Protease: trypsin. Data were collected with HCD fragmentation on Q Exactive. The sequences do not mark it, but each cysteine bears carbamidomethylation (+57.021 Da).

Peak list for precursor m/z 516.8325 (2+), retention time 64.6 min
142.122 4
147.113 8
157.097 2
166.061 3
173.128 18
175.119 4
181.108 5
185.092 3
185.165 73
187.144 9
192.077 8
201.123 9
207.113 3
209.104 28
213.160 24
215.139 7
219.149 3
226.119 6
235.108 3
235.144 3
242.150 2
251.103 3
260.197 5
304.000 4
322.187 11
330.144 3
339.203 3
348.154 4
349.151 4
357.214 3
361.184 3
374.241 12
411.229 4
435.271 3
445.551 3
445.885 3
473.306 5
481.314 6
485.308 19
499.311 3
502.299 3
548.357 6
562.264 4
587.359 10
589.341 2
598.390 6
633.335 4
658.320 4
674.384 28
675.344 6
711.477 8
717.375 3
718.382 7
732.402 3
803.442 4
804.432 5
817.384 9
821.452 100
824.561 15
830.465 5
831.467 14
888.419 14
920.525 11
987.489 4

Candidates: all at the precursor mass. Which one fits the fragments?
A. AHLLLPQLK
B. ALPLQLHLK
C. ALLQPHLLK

The answer is A.

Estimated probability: 99%
What each peak is:
y(1)+: 147.113
y(2)+: 260.197
y(4)+: 485.308
y(5)+: 598.390
y(6)+: 711.477
y(7)+: 824.561
y(8)++: 481.314
b(2)+: 209.104
b(3)+: 322.187
b(4)+: 435.271
b(5)+: 548.357
a(2)+: 181.108
int LPQ: 339.203
Likely interfering peptide: LVFSNVNLK (2+), giving b(2)+ 213.160, y(3)+ 374.241, y(4)+ 473.306, y(6)+ 674.384, y(7)+ 821.452, y(8)+ 920.525